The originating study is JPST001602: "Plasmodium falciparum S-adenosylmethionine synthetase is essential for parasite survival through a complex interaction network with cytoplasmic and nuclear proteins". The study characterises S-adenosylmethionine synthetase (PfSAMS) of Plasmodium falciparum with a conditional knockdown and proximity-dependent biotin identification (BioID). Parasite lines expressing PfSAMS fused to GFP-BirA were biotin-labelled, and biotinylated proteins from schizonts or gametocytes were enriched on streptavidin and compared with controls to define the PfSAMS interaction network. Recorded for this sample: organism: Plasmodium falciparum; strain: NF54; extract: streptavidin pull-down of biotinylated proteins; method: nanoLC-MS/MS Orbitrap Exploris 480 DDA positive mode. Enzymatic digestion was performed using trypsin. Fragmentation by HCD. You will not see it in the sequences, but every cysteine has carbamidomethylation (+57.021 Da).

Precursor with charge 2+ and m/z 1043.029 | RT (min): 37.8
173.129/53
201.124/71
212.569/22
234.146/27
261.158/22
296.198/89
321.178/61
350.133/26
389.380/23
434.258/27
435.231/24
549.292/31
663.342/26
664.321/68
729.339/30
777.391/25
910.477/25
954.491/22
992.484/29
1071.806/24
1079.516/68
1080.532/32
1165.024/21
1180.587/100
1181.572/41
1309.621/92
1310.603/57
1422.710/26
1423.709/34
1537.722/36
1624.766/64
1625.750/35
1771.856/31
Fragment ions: 173.129 -> a2; 201.124 -> b2; 234.146 -> y2; 296.198 -> b3-18; 321.178 -> y3; 434.258 -> y4; 549.292 -> y5; 663.342 -> b6; 664.321 -> y6; 777.391 -> y7; 992.484 -> y9; 1079.516 -> y10; 1180.587 -> y11; 1309.621 -> y12; 1422.710 -> y13; 1423.709 -> y13 isotope; 1537.722 -> y14; 1624.766 -> y15; 1771.856 -> y16
Putative IDs:
  ISIFSDLETSTNIDDISSK, probability 0.90
Modifications: none | Elemental formula: C89H145N21O36 | Calculated mass: 2084.0161 Da | Bonds covered: 15 of 18 | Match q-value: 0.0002 | Measured neutral mass: 2084.043 Da